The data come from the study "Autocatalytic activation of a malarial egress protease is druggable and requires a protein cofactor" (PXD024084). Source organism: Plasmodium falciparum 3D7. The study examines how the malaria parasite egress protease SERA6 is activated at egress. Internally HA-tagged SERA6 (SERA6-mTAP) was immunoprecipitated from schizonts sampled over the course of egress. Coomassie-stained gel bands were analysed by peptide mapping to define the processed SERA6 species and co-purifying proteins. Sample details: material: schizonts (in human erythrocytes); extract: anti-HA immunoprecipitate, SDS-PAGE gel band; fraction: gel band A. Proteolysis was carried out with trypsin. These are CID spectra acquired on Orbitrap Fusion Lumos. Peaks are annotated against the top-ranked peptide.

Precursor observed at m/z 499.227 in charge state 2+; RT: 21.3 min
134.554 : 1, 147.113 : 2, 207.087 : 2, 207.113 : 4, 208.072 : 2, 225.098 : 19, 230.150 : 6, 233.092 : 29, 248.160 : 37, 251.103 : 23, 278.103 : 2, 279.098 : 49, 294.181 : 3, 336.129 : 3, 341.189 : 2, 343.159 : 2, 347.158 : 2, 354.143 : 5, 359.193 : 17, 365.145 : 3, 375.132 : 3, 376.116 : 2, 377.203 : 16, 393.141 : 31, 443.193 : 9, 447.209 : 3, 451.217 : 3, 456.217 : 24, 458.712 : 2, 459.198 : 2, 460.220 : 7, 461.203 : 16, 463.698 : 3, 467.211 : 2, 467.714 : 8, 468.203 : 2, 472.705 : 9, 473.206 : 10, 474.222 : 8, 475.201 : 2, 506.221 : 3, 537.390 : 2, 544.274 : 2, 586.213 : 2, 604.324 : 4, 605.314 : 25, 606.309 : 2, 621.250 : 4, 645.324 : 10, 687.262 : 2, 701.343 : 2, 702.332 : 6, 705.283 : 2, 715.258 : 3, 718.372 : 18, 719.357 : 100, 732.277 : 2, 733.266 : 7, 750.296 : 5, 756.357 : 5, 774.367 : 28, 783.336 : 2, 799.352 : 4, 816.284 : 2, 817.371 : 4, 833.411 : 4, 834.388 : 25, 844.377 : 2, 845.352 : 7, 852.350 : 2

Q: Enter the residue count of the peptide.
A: 8 residues in total.

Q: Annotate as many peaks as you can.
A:
y1	147.113
y2	248.160
y3	377.203
y5	605.314
y6	719.357
y7	834.388
b2	279.098
b3	393.141
b4	506.221
b5	621.250
b6	750.296
y2-H2O	230.150
y3-H2O	359.193
y4-H2O	474.222
y4-NH3	475.201
y6-H2O	701.343
y6-NH3	702.332
b3-H2O	375.132
b3-NH3	376.116
b6-H2O	732.277
b6-NH3	733.266
a2	251.103
a3	365.145
internal DNI	343.159

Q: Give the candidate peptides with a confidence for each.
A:
  YDNIN[Deamidated]ETK (confidence 0.99)

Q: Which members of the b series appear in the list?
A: b2, b3, b4, b5 and b6.

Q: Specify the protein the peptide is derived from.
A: Serine-repeat antigen protein 6 (SERA6, Q9TY96), residues 970 to 977.

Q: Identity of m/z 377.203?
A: m/z 377.203 is due to y3, that is, the last 3 residues (ETK), charge 1+.